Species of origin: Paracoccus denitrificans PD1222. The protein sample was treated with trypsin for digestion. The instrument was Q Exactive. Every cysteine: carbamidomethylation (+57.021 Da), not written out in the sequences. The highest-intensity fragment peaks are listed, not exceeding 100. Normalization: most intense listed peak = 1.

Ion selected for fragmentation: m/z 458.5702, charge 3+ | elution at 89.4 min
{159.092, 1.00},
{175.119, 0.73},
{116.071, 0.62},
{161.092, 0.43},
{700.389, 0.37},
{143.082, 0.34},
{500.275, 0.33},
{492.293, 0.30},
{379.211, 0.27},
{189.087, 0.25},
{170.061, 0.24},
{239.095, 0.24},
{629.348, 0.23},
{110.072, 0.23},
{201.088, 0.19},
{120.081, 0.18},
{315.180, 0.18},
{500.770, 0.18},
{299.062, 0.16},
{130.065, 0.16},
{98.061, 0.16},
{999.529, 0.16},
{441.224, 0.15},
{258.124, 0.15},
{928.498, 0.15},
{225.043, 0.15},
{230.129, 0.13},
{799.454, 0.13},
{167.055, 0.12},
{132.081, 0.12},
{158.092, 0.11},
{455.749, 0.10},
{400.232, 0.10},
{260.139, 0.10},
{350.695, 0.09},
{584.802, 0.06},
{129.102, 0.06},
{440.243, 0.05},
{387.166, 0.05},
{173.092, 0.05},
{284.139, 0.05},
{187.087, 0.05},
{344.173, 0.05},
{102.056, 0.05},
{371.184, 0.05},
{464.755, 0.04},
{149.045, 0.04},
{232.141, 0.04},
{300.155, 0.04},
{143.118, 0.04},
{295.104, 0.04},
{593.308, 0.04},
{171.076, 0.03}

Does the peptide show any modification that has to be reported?
Nope.

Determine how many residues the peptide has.
Length: 12 residues.

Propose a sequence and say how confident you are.
* STWAEVAHIFGR (0.99)

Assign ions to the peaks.
175.119 [y1 +R], 232.141 [y2 +G], 379.211 [y3 +F], 492.293 [y4 +I], 629.348 [y5 +H], 315.180 [y5(2+)], 700.389 [y6 +A], 350.695 [y6(2+)], 799.454 [y7 +V], 400.232 [y7(2+)], 928.498 [y8 +E], 464.755 [y8(2+)], 999.529 [y9 +A], 500.275 [y9(2+)], 593.308 [y10(2+) +W], 189.087 [b2 +ST], 158.092 [y1-NH3], 455.749 [y8-H2O(2+)], 584.802 [y10-NH3(2+)], 171.076 [b2-H2O], 161.092 [a2], 173.092 [internal AE-CO], 201.088 [internal AE], 230.129 [internal WA-CO], 258.124 [internal WA], 300.155 [internal AEV], 387.166 [internal WAE], 102.056 [Imm-E], 110.072 [Imm-H], 120.081 [Imm-F], 159.092 [Imm-W]

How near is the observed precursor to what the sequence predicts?
Calculation gives m/z 458.5702, hence an error of 0.0 ppm.

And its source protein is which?
GTP pyrophosphokinase rsh (Pden_1400, A1B1V7), residues 80 to 91.

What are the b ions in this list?
b2.